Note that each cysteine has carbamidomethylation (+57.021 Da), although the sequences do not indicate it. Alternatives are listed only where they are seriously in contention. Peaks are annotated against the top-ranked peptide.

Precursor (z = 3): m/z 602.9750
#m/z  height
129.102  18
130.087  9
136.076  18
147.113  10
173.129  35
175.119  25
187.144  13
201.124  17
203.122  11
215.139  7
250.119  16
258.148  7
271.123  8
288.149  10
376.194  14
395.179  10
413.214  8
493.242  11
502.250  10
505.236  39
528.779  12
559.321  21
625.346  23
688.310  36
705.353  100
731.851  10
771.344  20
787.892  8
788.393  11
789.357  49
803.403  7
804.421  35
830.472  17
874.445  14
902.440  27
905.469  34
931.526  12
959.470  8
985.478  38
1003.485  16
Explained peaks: y1 at 175.119; y3 at 376.194; y4 at 505.236; y6 at 705.353; y7 at 804.421; y8 at 905.469; b2 at 288.149; b6 at 688.310; b7 at 789.357; b7(2+) at 395.179; b8 at 902.440; b9 at 1003.485; b9(2+) at 502.250; b2-17 at 271.123; b7-18 at 771.344; b9-18 at 985.478; b9-18(2+) at 493.242; a8 at 874.445; int TV-28 at 173.129; int TL-28 at 187.144; int TV at 201.124; int TL at 215.139
Best candidate: MRPSTDTLTVTVENSR, very high, 99%
Bond coverage: 9 of 15; Order taken from the database: M1-R2, P3-D6, T11-V12, N14-S15

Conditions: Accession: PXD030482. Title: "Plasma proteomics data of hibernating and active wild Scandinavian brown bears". The sample is from Ursus arctos arctos. Experimental condition: material: blood plasma (EDTA); extract: 50K MWCO filter permeate. For digestion, trypsin was used. For these measurements the instrument was Q Exactive HF and fragmentation was done by HCD.